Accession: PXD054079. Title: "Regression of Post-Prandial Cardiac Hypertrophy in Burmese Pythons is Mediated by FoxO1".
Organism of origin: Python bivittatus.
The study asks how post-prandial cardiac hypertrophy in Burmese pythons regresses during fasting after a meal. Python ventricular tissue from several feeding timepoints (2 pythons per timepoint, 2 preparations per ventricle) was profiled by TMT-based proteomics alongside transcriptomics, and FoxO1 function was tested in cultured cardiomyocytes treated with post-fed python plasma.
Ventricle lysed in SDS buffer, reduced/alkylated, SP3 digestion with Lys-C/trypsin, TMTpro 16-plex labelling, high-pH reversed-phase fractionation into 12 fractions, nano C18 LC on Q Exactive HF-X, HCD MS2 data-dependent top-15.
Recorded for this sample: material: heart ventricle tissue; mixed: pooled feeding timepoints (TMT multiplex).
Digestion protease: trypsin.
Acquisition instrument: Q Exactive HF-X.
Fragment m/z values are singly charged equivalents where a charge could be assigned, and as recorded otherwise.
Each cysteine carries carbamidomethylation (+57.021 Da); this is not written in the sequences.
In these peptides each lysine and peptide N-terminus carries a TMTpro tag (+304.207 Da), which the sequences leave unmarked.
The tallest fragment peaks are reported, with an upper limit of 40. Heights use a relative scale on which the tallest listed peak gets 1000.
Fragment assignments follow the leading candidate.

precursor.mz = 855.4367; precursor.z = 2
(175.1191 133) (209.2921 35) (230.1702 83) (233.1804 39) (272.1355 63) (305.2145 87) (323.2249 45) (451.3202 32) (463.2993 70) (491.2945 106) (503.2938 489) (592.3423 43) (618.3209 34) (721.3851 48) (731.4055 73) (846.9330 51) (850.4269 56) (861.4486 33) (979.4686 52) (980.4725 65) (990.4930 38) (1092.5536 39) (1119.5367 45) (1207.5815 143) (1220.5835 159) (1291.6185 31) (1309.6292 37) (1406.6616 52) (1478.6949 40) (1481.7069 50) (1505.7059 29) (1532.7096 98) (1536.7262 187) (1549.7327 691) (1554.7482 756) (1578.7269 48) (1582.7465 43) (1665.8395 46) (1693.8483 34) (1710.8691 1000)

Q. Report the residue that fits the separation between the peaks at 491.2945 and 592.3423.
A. The interval measures 101.0478 and matches threonine (T), residue mass 101.0477.

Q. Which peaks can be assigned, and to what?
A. 175.1191 y1, 272.1355 y2-NH3, 305.2145 cleaved tag, 463.2993 a1, 491.2945 b1, 503.2938 y4, 592.3423 b2, 618.3209 y5, 721.3851 b3, 731.4055 y6, 850.4269 b4, 979.4686 b5, 1092.5536 b6, 1207.5815 b7

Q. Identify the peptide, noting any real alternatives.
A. WTEEELDTINR - near certain, 99%